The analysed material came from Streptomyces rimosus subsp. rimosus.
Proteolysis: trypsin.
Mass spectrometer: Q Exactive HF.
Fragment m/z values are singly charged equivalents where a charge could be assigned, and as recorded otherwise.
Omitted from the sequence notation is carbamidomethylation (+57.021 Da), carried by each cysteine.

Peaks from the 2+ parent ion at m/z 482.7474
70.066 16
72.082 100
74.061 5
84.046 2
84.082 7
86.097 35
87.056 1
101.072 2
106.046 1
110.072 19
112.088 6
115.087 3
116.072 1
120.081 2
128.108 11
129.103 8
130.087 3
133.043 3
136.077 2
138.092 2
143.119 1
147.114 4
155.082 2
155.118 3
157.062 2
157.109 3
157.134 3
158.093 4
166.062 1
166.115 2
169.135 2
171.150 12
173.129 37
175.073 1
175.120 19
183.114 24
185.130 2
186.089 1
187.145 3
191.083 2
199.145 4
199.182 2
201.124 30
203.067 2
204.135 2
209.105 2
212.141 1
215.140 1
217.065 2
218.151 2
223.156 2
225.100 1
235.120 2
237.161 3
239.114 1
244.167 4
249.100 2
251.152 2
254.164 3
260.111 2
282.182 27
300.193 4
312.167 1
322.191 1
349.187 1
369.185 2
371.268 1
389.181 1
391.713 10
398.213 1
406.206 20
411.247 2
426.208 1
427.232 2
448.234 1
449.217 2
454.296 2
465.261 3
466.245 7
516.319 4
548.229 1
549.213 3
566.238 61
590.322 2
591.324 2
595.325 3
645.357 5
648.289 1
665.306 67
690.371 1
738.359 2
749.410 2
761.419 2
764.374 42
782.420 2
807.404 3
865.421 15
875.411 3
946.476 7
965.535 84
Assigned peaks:
  175.12 y1
  349.19 y3
  406.21 y4
  566.24 y5
  665.31 y6
  764.37 y7
  865.42 y8
  201.12 b2
  300.19 b3
  157.11 y1-H2O
  158.09 y1-NH3
  389.18 y4-NH3
  548.23 y5-H2O
  549.21 y5-NH3
  183.11 b2-H2O
  282.18 b3-H2O
  173.13 a2
  157.06 int. SS-H2O
  171.15 int. VV-CO
  175.07 int. SS
  199.15 int. VV
  72.08 imm(V)
  74.06 imm(T)
  112.09 imm(R-NH3)
  133.04 imm(C(cam))
Candidate: VTVVCGSSR 0.99
Modifications: only the fixed ones
Elemental formula: C38H69N13O14S
Precursor mass error: -0.5 ppm
Source protein: Beta sliding clamp (dnaN, A0ABY3Z4D5)
Position in protein: 95-103
Organism: Streptomyces rimosus
Observed mass: 963.480 Da